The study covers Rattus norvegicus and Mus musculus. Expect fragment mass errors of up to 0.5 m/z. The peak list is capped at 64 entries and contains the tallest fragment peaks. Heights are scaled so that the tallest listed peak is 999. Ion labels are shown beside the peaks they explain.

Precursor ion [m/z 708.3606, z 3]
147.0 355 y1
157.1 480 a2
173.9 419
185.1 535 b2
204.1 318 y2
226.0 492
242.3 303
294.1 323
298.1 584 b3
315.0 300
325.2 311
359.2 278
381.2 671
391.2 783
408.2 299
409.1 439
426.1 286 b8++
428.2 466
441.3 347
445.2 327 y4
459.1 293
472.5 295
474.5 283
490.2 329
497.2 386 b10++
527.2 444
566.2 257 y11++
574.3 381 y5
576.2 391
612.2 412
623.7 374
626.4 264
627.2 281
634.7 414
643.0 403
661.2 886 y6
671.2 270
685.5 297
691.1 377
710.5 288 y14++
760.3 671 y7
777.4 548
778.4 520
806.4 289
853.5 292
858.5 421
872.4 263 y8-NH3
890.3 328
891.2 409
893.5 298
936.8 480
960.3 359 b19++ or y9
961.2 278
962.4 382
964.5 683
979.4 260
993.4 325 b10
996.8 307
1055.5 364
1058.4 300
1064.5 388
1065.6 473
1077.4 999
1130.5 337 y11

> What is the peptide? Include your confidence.
ALIYGGEM(ox)AAAVAEVSEQLGK
How sure: confident, 99%

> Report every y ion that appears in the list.
y1, y2, y4, y5, y6, y7, y11 and y14.

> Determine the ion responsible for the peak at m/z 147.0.
The peak at m/z 147.0 is assigned to y1, which represents the last residue (K), charge 1+.